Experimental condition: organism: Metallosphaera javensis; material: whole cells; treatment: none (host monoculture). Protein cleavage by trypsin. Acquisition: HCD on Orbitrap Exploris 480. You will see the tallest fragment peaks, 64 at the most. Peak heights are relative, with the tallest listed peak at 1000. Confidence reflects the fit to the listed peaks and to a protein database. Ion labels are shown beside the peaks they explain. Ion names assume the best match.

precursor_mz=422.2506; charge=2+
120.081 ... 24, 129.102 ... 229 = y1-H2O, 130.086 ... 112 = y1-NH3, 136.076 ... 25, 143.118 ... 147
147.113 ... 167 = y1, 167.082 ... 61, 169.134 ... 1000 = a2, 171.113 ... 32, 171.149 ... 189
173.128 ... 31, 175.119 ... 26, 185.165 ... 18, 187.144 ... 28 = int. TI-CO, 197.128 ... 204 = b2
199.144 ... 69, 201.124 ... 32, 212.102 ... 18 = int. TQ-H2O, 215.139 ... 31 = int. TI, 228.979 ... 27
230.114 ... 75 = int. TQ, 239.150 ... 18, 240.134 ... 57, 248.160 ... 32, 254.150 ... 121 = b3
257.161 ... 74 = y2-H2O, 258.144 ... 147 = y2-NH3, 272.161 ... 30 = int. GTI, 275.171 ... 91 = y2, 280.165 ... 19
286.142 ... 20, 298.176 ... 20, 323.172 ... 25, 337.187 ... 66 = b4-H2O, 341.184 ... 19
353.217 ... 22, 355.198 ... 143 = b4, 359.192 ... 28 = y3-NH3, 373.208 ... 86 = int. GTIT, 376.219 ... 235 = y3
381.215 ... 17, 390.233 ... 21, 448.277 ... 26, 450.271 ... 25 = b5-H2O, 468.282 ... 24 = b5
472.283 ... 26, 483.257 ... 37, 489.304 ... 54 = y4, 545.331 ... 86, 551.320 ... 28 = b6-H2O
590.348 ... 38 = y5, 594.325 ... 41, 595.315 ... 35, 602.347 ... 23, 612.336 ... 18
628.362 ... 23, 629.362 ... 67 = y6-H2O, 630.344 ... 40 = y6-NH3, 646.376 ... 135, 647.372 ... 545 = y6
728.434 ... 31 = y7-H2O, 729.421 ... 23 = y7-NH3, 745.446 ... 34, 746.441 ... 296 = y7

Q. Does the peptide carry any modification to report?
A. No, none to report.

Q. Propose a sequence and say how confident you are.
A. PVGTITQK 99%

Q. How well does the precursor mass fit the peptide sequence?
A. theoretical_mz=422.2504; error=+0.6 ppm.

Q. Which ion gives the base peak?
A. m/z 169.134 is identified as a2, representing the first 2 residues (PV), charge 1+, minus CO.

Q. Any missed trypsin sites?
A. No, none.